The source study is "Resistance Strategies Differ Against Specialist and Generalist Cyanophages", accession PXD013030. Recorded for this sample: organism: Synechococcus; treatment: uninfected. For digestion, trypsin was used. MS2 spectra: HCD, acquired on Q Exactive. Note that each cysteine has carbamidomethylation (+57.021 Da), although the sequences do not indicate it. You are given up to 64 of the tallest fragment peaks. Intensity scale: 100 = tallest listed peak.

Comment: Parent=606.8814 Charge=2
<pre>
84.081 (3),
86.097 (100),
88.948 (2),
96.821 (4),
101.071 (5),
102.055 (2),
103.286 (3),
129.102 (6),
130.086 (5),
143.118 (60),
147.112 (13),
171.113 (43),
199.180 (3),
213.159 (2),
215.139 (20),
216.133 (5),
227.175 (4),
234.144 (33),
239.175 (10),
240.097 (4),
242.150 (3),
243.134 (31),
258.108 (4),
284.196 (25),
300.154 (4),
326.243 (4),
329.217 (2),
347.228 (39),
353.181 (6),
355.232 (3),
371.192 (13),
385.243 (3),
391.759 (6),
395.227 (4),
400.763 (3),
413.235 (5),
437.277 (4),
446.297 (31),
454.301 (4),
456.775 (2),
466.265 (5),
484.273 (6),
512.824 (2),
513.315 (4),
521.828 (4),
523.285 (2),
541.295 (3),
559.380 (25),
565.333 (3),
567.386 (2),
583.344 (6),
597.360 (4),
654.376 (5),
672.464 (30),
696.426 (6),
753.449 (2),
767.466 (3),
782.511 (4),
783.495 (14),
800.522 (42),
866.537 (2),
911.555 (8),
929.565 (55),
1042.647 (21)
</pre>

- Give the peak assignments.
  147.112 (y(1) +K), 234.144 (y(2) +S), 347.228 (y(3) +L), 446.297 (y(4) +V), 559.380 (y(5) +L), 672.464 (y(6) +L), 800.522 (y(7) +Q), 400.763 (y(7)^2), 929.565 (y(8) +E), 1042.647 (y(9) +L), 521.828 (y(9)^2), 171.113 (b(2) +GL), 284.196 (b(3) +L), 413.235 (b(4) +E), 541.295 (b(5) +Q), 654.376 (b(6) +L), 767.466 (b(7) +L), 866.537 (b(8) +V), 129.102 (y(1)-H2O), 130.086 (y(1)-NH3), 216.133 (y(2)-H2O), 329.217 (y(3)-H2O), 782.511 (y(7)-H2O), 783.495 (y(7)-NH3), 391.759 (y(7)-H2O^2), 911.555 (y(8)-H2O), 456.775 (y(8)-NH3^2), 512.824 (y(9)-H2O^2), 513.315 (y(9)-NH3^2), 395.227 (b(4)-H2O), 523.285 (b(5)-H2O), 143.118 (a(2)), 385.243 (a(4)), 199.180 (internal LL-CO), 213.159 (internal LV), 215.139 (internal LE-CO), 227.175 (internal LL), 240.097 (internal EQ-H2O), 242.150 (internal QL), 243.134 (internal LE), 258.108 (internal EQ), 326.243 (internal LLV), 353.181 (internal LEQ-H2O), 355.232 (internal QLL), 371.192 (internal LEQ), 454.301 (internal QLLV), 484.273 (internal LLEQ), 84.081 (Imm-K-NH3), 86.097 (Imm-L/I), 101.071 (Imm-Q), 102.055 (Imm-E)

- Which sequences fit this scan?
  GLLEQLLVLSK, almost certain

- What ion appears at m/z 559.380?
  mz=559.380; ion=y(5); description=the last 5 residues (LVLSK), charge 1+

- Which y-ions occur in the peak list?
  y1, y2, y3, y4, y5, y6, y7, y8 and y9.